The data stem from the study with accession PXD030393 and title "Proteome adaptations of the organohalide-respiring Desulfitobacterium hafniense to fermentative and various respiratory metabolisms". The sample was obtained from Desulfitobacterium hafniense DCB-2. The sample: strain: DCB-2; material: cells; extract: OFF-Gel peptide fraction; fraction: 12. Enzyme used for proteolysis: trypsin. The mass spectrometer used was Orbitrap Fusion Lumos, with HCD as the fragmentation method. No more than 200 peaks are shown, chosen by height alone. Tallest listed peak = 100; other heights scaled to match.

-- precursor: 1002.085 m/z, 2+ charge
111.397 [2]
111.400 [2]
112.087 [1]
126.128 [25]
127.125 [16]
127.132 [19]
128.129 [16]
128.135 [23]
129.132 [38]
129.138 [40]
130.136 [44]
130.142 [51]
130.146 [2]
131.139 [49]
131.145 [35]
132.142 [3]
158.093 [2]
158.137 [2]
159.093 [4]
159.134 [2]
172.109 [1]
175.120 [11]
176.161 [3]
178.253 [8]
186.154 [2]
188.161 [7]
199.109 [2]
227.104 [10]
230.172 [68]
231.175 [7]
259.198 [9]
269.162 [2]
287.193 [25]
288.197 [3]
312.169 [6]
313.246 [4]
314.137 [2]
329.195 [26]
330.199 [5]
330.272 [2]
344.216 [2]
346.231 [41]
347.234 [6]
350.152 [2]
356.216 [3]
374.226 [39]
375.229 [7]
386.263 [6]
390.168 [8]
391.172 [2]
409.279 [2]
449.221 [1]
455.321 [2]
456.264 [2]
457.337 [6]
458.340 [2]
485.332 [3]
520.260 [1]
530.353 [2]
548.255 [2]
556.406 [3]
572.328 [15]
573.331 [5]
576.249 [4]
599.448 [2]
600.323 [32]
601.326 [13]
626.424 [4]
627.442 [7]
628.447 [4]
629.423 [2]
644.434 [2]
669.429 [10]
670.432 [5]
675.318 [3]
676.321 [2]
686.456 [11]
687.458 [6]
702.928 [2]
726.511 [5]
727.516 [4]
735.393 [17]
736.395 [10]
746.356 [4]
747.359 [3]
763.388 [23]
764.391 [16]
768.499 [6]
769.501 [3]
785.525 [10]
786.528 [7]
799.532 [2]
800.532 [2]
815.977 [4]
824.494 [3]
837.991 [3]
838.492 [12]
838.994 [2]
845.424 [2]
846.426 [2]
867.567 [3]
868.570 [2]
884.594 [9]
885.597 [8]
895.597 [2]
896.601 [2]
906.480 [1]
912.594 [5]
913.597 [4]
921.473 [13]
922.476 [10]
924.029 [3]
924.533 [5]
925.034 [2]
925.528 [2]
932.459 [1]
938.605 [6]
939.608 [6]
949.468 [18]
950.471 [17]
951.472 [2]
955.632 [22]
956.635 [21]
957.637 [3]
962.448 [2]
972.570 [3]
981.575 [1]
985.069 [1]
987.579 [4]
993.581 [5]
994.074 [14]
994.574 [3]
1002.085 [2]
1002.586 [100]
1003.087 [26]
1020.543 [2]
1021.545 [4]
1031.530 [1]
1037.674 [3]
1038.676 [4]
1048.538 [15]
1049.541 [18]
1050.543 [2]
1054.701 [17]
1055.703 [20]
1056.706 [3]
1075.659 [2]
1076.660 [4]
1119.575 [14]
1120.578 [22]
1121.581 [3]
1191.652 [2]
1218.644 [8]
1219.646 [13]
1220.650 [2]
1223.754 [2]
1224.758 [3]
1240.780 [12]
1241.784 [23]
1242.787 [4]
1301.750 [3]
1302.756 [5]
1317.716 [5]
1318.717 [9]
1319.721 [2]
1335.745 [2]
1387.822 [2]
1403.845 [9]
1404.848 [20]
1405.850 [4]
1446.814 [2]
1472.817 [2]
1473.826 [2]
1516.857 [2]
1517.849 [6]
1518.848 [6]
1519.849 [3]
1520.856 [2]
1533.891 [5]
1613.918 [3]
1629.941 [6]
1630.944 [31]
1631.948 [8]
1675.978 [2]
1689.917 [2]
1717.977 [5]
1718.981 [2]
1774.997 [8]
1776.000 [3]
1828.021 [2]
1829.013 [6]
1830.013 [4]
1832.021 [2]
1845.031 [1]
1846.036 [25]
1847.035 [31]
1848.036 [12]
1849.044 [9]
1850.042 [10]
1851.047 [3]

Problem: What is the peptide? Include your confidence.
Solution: [TMT6plex]-GSPEYWVAVVK[TMT6plex]PGR - 99%

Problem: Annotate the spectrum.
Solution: y1 175.120, y3 329.195, y4 686.456, y5 785.525, y6 884.594, y7 955.632, y8 1054.701, y9 1240.780, y10 1403.845, y12 1629.941, b1 287.193, b2 374.226, b4 600.323, b5 763.388, b6 949.468, b7 1048.538, b8 1119.575, b9 1218.644, b10 1317.716, b11++ 837.991, y1-NH3 158.093, y3-NH3 312.169, y4-NH3 669.429, y5-NH3 768.499, y6-NH3 867.567, y7-NH3 938.605, y8-NH3 1037.674, y9-NH3 1223.754, b2-H2O 356.216, a1 259.198, a2 346.231, a4 572.328, a5 735.393, a6 921.473, a7 1020.543, precursor++ 1002.085, internal PE-CO 199.109, internal PE 227.104, internal SPE 314.137, internal YW 350.152, internal PEY 390.168, internal YWV 449.221, internal K[TMT6plex]P 455.321, internal WVAV 456.264, internal VK[TMT6plex] 457.337, internal YWVA 520.260, internal VVK[TMT6plex] 556.406, internal PEYW 576.249, internal AVVK[TMT6plex] 627.442, internal PEYWV 675.318, internal PEYWVA 746.356, imm R-NH3 112.087, imm W 159.093, whole tag 230.172, reporter 126.128, reporter 127.125, reporter 127.132, reporter 128.129, reporter 128.135, reporter 129.132, reporter 129.138, reporter 130.136, reporter 130.142, reporter 130.146, reporter 131.139, reporter 131.145, reporter isotope 132.142, whole tag isotope 231.175, b1 isotope 288.197, y3 isotope 330.199, a2 isotope 347.234, b2 isotope 375.229, internal PEY isotope 391.172, internal VK[TMT6plex] isotope 458.340, a4 isotope 573.331, b4 isotope 601.326, internal AVVK[TMT6plex] isotope 628.447, y4-NH3 isotope 670.432, internal PEYWV isotope 676.321, y4 isotope 687.458, a5 isotope 736.395, internal PEYWVA isotope 747.359, b5 isotope 764.391, y5-NH3 isotope 769.501, y5 isotope 786.528, y6-NH3 isotope 868.570, y6 isotope 885.597, a6 isotope 922.476, y7-NH3 isotope 939.608, b6 isotope 950.471, b6 2nd isotope 951.472, y7 isotope 956.635, y7 2nd isotope 957.637, y8-NH3 isotope 1038.676, b7 isotope 1049.541, b7 2nd isotope 1050.543, y8 isotope 1055.703, y8 2nd isotope 1056.706

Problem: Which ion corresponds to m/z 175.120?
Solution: The signal at m/z 175.120 corresponds to y1, namely the last residue (R), charge 1+.

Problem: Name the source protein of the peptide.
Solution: Large ribosomal subunit protein uL16 (rplP, B8G1X3), residues 88 to 101.